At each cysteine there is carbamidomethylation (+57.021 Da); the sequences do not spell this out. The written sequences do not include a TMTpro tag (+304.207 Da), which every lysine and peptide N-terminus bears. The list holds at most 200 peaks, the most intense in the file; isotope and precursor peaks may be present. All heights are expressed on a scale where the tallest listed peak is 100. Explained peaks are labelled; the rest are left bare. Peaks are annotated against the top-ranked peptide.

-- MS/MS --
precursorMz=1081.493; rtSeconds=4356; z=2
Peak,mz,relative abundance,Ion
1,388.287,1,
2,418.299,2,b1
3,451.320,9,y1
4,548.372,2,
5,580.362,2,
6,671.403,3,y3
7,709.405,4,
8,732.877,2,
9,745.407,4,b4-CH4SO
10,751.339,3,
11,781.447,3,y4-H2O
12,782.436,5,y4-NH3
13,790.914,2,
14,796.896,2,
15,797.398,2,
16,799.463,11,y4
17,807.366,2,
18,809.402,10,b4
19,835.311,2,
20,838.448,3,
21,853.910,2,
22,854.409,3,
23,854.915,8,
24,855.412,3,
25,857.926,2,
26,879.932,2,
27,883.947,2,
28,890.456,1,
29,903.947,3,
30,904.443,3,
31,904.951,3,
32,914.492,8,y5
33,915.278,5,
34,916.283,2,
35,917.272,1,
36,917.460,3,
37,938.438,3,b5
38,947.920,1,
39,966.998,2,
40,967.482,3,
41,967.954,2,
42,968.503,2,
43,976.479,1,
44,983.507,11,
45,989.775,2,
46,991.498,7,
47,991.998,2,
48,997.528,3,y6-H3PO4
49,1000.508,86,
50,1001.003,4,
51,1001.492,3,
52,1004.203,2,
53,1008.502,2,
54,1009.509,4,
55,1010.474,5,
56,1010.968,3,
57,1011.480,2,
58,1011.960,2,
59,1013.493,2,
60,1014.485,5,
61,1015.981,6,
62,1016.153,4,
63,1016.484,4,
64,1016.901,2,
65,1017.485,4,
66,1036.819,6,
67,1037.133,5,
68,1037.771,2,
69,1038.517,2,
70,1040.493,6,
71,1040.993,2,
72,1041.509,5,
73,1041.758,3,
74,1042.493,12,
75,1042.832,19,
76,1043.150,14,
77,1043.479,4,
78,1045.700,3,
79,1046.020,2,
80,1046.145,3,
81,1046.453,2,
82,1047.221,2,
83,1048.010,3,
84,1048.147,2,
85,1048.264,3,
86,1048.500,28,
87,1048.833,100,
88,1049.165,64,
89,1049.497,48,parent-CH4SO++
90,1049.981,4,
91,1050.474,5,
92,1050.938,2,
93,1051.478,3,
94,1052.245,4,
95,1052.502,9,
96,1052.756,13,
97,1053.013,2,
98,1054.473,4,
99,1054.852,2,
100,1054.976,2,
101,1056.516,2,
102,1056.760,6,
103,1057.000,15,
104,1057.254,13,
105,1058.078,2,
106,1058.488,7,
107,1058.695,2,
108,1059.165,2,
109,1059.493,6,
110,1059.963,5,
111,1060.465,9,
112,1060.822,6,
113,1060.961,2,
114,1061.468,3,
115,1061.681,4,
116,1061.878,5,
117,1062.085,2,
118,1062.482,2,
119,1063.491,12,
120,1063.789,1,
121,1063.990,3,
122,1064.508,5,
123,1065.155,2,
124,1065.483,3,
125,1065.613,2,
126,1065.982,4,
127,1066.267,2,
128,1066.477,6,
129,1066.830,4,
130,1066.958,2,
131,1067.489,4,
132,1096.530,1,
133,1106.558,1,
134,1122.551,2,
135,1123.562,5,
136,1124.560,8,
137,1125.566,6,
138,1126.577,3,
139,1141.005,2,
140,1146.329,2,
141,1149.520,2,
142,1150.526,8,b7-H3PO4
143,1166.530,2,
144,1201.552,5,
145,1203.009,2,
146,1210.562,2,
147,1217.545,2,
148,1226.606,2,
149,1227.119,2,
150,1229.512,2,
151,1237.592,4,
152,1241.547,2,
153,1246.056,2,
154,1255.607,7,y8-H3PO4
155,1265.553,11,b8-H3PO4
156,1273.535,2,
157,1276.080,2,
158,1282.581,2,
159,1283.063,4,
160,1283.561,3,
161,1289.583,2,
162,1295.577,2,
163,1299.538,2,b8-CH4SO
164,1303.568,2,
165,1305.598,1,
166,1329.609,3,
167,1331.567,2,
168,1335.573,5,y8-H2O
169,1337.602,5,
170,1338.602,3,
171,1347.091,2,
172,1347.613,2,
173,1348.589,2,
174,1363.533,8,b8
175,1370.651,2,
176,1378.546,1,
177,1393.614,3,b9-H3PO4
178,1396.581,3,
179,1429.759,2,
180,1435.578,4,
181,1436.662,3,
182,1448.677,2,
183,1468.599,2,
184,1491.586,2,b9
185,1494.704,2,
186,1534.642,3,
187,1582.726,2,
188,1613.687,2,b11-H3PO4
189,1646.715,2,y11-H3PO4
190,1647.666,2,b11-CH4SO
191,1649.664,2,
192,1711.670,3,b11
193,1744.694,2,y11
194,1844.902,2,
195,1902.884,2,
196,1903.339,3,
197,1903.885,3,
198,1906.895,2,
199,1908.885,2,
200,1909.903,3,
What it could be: {"LM[Oxidation]EDEET[Phospho]DQGYK": "very high"}
Matched intensity: 16% | Bonds covered: 7 of 11 | From protein: Coilin (Coil, Q5SU73) | Position in protein: 116-127 | Species: Mus musculus | Order taken from the database: M2-D4, E6-T7, G10-Y11

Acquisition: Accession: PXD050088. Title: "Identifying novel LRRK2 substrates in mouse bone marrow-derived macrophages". Sample species: Mus musculus. Conditions of this sample: material: bone marrow-derived macrophages. Protein digestion was performed with trypsin. Instrument used: Orbitrap Eclipse. Fragmentation used: CID.